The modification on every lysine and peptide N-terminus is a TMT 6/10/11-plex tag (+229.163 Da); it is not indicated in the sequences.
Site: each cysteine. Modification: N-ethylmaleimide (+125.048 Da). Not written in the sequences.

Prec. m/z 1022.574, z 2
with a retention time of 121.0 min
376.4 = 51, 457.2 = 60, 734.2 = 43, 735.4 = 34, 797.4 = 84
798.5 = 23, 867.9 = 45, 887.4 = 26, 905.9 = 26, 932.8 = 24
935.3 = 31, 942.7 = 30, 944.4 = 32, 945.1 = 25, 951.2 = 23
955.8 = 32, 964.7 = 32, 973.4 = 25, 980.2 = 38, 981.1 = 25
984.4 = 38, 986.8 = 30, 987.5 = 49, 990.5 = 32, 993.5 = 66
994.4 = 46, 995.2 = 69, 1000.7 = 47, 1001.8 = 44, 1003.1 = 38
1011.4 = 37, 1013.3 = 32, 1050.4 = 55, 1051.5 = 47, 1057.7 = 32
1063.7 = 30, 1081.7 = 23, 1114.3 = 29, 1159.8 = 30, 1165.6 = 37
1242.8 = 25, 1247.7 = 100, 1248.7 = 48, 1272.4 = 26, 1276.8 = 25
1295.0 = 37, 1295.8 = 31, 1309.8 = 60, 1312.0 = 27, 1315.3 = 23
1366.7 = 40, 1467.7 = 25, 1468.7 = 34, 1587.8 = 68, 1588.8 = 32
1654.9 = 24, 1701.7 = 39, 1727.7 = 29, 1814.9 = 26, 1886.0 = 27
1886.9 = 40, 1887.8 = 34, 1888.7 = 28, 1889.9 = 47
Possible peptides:
* LNPQDFIGCLNVK (confidence 99%)
Mods: only the fixed ones
Calculated monoisotopic mass: 2043.1229 Da
Matched intensity: 28%
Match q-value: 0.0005
From protein: Lipid transferase CIDEC (Cidec, P56198)
Protein positions: 151-163
Organism: Mus musculus
Observed mass: 2043.133 Da
Residues whose order the peaks leave open: P3-D5, C9-V12
Ions assigned: 376.4 is y1, 457.2 is b2, 797.4 is b5, 798.5 is b5 13C, 944.4 is b6, 987.5 is y6, 1013.3 is precursor-H2O^2+, 1057.7 is b7, 1114.3 is b8, 1247.7 is y8, 1248.7 is y8 13C, 1587.8 is y11, 1588.8 is y11 13C, 1701.7 is y12

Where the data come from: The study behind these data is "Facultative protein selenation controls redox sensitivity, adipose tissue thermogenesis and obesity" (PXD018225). Species sampled: Mus musculus. Peptides were produced with trypsin as the protease. Fragment spectra were generated by CID and measured on LTQ Orbitrap Velos. Fragment tolerance: 0.5 m/z.